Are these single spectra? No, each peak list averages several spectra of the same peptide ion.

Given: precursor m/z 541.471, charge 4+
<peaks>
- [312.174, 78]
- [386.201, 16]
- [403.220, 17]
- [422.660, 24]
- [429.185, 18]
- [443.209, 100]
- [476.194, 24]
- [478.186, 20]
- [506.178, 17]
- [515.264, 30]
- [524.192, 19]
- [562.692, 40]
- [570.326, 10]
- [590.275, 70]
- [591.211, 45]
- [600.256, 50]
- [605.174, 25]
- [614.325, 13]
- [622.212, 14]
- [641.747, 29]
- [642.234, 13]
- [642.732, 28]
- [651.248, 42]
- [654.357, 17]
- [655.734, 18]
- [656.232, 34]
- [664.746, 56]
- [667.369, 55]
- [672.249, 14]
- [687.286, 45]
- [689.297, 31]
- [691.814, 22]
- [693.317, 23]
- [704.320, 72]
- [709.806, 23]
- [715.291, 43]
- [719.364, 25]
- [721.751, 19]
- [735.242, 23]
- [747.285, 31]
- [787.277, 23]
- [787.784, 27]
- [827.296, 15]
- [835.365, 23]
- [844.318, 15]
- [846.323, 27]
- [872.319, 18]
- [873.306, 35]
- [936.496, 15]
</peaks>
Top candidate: C[+57.0215]AHHNN[+0.9840]HHDGFMNFMHR
Certainty: 55%
Other candidates: C[+57.0215]AHHN[+0.9840]NHHDGFMNFMHR 40%
The site of the modification is ambiguous.
Protein's organism: Zea mays
Identified fragments (best match):
ion	m/z
y2	312.174
y3	443.209
a4	478.186
b4	506.178
MNFM internal	524.192
b9^2	562.692
y4	590.275
b10^2	591.211
b11-H2O^2	655.734
b11-NH3^2	656.232
b11^2	664.746
y5-NH3	687.286
y5	704.320
b12-NH3^2	721.751
b6	735.242
b13^2	787.277
b13^2 iso1	787.784
y6	835.365
a7	844.318
b7	872.319

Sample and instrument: Species of origin: Zea mays. Tandem mass spectra were obtained by CID.